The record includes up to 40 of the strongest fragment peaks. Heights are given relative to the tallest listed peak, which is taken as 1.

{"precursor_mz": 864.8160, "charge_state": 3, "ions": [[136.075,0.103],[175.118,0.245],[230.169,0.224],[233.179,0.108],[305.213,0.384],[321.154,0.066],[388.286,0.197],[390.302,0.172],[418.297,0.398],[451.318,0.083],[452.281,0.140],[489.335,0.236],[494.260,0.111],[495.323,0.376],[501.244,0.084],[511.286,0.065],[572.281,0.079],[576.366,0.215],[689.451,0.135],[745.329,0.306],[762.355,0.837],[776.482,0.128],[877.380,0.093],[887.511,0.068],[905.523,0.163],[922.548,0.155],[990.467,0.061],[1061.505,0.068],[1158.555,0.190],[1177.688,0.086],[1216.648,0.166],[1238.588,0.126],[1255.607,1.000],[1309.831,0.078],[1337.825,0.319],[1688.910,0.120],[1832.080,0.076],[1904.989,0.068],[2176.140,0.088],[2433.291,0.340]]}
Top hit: (+304.21)-LASLSEK(+304.21)PPAIDW(+3.99)AYYR
Posterior probability: 90%
Next best: none in contention
Mods: a TMTpro tag on the N-terminus, a TMTpro tag on K7 and oxidation to kynurenine on W13
Intensity explained: 71%
Bonds covered: 15 of 16
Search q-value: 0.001
Protein's organism: Mus musculus
Order not fixed by the main ion series: none
Explained peaks: 175.12 (y1+), 501.24 (y3+), 572.28 (y4+), 762.36 (y5+), 877.38 (y6+), 990.47 (y7+), 1061.51 (y8+), 1158.56 (y9+), 1255.61 (y10+), 418.30 (b1+), 489.34 (b2+), 576.37 (b3+), 689.45 (b4+), 776.48 (b5+), 905.52 (b6+), 1337.83 (b7+), 321.15 (y2-NH3+), 745.33 (y5-NH3+), 1238.59 (y10-NH3+), 887.51 (b6-H2O+), 390.30 (a1+), 1309.83 (a7+), 494.26 (int(PPAID)), 136.08 (imm(Y)), 305.21 (tag ion)

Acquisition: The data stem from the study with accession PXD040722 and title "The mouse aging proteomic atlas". The sample comes from Mus musculus. Sample conditions: strain: C57BL/6J; genotype: wild type; mixed in run: ages 6, 15, 24 and 30 months. Proteolysis: trypsin. The data come from Orbitrap Fusion Lumos.